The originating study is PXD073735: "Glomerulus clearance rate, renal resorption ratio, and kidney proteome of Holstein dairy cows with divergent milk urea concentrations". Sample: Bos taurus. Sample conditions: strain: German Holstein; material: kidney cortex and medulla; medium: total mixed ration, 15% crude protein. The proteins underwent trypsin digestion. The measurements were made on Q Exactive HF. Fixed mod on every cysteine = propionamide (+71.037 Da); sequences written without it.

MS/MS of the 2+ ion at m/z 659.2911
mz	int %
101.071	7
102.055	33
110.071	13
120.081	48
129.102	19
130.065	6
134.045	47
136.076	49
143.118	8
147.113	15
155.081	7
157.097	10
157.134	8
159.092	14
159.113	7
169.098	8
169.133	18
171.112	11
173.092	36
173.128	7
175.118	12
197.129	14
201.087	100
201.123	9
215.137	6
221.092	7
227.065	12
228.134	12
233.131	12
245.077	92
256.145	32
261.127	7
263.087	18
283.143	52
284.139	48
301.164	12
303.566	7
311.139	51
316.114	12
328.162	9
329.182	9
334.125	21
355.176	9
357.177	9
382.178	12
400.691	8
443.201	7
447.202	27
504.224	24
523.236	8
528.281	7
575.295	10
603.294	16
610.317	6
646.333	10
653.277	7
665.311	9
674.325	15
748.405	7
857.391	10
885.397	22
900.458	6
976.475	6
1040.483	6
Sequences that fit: {"YFAPWYGVAED": "almost certain"}
Molecular formula: C65H80N12O18
Monoisotopic mass: 1316.5714 Da
Precursor error: -2.8 ppm
Backbone bonds with an ion: 7 of 10
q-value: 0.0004
From protein: Phenazine biosynthesis-like domain-containing protein (PBLD, Q2HJF4)
Location: 217-227
Species: Bos taurus
Observed mass: 1316.568 Da
Order not fixed by the main ion series: Y1-F2, P4-W5, Y6-G7
What each peak is:
102.055 Imm-E
120.081 Imm-F
134.045 y1
136.076 Imm-Y
159.092 Imm-W
228.134 internal GVA
245.077 y2-H2O
263.087 y2
283.143 a2
311.139 b2
316.114 y3-H2O
334.125 y3
355.176 internal APW
357.177 internal GVAE
382.178 b3
447.202 internal PWY
504.224 internal PWYG
603.294 internal PWYGV
653.277 y6
665.311 b5
674.325 internal PWYGVA
885.397 b7